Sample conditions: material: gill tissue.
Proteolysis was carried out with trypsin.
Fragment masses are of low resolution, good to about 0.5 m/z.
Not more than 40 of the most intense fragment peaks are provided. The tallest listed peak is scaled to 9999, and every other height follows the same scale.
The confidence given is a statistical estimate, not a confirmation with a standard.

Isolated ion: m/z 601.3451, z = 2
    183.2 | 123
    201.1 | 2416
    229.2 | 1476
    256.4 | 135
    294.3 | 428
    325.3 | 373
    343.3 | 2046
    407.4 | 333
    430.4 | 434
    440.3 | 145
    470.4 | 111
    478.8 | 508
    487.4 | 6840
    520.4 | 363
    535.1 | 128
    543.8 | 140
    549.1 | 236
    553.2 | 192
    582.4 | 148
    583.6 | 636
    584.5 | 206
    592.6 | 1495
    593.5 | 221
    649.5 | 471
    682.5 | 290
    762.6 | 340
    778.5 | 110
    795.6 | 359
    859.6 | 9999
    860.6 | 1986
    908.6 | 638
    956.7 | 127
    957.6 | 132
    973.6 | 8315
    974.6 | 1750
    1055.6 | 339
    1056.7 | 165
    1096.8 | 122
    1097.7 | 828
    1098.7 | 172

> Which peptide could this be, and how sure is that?
1. DINPIELLFK: 99%

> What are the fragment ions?
a2 at 201.1 | b2 at 229.2 | y2 at 294.3 | b3-H2O at 325.3 | b3 at 343.3 | y3 at 407.4 | y7++ at 430.4 | b4 at 440.3 | y8++ at 487.4 | y4 at 520.4 | precursor-H2O++ at 592.6 | y5 at 649.5 | b6 at 682.5 | y6 at 762.6 | b7-NH3 at 778.5 | b7 at 795.6 | y7 at 859.6 | y7 13C at 860.6 | b8 at 908.6 | y8 at 973.6 | y8 13C at 974.6 | b9 at 1055.6 | b9 13C at 1056.7

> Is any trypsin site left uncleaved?
Count: 0.